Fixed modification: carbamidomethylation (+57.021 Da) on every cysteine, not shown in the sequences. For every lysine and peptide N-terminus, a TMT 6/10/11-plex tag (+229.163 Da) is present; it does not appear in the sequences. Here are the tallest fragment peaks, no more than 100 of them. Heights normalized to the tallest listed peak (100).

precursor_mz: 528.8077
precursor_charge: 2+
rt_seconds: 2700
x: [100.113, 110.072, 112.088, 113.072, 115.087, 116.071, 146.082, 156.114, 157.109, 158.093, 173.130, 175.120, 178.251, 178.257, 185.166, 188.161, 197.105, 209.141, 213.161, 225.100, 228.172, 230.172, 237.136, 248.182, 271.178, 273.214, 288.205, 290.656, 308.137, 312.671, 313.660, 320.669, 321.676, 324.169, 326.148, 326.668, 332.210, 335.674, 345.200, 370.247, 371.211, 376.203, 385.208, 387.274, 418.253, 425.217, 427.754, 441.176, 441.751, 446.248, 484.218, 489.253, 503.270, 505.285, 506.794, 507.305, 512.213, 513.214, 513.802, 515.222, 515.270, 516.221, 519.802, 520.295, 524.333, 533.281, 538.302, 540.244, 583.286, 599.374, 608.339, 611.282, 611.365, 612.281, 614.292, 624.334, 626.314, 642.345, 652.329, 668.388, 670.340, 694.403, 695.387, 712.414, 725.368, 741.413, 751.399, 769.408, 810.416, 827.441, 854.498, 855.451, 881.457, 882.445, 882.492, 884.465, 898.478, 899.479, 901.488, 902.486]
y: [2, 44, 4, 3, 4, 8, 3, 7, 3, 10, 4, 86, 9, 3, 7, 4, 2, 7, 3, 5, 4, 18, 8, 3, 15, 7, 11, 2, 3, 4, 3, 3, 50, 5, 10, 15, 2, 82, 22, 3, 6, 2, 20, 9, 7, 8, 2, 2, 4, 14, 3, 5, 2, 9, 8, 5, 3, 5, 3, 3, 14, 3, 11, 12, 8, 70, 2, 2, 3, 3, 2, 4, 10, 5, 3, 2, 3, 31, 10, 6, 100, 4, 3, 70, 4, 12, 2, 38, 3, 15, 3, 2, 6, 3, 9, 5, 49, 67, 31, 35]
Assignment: DTSHVIR (about even, 50%); or DTSHVLR (about even, 50%)
Measured neutral mass: 1055.601 Da
Fragment ions for the first candidate:
110.072,imm H
112.088,imm R-NH3
157.109,y1-H2O
158.093,y1-NH3
175.120,y1
185.166,int(VI-CO)
197.105,int(SH-CO)
209.141,int(HV-CO)
213.161,int(VI)
225.100,int(SH)
230.172,intact tag
237.136,int(HV)
271.178,y2-NH3
288.205,y2
308.137,int(TSH-H2O)
324.169,int(SHV)
326.148,int(TSH)
326.668,b4-H2O++
335.674,b4++
345.200,b1
370.247,y3-NH3
376.203,b5-H2O++
385.208,b5++
387.274,y3
418.253,a2
425.217,int(TSHV)
441.751,b6++
446.248,b2
505.285,a3
507.305,y4-NH3
515.270,b3-H2O
519.802,precursor-H2O++
520.295,precursor-NH3++
524.333,y4
533.281,b3
611.365,y5
642.345,a4
652.329,b4-H2O
670.340,b4
694.403,y6-H2O
695.387,y6-NH3
712.414,y6
741.413,a5
751.399,b5-H2O
769.408,b5
854.498,a6
882.492,b6

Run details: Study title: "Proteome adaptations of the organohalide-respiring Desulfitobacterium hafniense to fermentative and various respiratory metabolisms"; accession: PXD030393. Source organism: Desulfitobacterium hafniense DCB-2. Recorded for this sample: strain: DCB-2; material: cells; extract: OFF-Gel peptide fraction; fraction: 10. The enzyme used for digestion was trypsin. MS2 spectra: HCD, acquired on Orbitrap Fusion Lumos.